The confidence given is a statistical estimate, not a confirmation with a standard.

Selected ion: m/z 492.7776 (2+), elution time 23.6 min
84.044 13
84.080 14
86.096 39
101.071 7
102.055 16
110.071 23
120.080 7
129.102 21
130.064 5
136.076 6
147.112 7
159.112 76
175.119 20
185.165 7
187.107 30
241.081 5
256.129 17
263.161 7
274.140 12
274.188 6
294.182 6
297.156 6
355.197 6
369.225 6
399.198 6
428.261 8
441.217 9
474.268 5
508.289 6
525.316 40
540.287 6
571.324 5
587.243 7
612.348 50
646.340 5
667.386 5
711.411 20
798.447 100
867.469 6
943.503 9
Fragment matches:
m/z 159.11: a2
m/z 175.12: y1
m/z 187.11: b2
m/z 256.13: b3-H2O
m/z 263.16: y5^2
m/z 274.14: b3
m/z 274.19: y2
m/z 355.20: b4-H2O
m/z 428.26: y4
m/z 508.29: y5-NH3
m/z 525.32: y5
m/z 612.35: y6
m/z 711.41: y7
m/z 798.45: y8
Assignment: SVSVSPGPVR
Conf.: high
Modifications: none | Calculated monoisotopic mass: 983.5400 Da | Error: +0.7 ppm | Matched intensity: 61% | Bonds covered: 7 of 9 | Neutral mass: 983.541 Da | Stretches of unproven order: S1-V2, G7-P8

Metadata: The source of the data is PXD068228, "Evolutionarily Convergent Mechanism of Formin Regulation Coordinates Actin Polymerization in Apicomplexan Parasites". Taxon: Toxoplasma gondii ME49. The sample: strain: ME49; extract: in-gel tryptic digest. Protein digestion was performed with trypsin. Acquisition instrument: Orbitrap Eclipse.